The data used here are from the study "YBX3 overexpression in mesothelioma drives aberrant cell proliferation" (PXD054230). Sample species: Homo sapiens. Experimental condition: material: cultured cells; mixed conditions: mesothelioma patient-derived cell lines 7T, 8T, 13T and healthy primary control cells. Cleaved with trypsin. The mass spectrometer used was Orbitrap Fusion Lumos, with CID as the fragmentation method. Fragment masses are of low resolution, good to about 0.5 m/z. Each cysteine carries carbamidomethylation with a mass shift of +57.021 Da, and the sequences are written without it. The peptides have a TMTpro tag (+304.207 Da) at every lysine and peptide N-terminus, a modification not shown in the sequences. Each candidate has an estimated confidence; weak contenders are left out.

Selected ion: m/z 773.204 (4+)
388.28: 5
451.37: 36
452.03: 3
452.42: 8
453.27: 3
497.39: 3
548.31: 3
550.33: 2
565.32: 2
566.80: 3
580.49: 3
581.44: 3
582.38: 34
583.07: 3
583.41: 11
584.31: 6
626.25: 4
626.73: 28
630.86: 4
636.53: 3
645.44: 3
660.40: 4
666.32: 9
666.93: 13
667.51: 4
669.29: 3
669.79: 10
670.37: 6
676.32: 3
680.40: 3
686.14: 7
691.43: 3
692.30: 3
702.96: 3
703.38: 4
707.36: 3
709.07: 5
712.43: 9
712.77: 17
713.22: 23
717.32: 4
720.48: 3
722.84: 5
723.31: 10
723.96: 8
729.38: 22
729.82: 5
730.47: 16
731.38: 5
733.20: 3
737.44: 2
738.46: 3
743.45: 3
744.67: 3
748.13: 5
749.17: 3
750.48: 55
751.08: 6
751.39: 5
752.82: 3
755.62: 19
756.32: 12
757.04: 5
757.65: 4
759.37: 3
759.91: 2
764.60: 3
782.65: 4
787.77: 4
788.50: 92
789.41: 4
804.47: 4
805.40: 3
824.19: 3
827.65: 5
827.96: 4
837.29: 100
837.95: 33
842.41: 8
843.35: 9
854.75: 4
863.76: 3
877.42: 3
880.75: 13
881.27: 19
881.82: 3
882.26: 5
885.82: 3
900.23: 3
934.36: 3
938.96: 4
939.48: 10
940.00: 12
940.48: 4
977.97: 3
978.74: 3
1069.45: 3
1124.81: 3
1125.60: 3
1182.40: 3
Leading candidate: LQLETEIEALKEELLFMK
Chance of being right: 0.90
Could also be: none in contention
Modified residues: only the fixed ones | Chemical formula: C123[13C]21H240N24[15N]6O40S | Theoretical neutral mass: 3088.7915 Da | Matched intensity: 26% | Bonds covered: 8 of 17 | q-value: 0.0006 | Residues the ladder does not order: L1-E4, T5-A9, E12-L14
Labelled peaks: 451.37 (y1), 582.38 (y2), 729.38 (y3), 842.41 (y4), 788.50 (b4), 666.32 (b9^2+), 723.31 (b10^2+), 939.48 (b11^2+), 712.43 (y3-NH3), 789.41 (b4 iso1)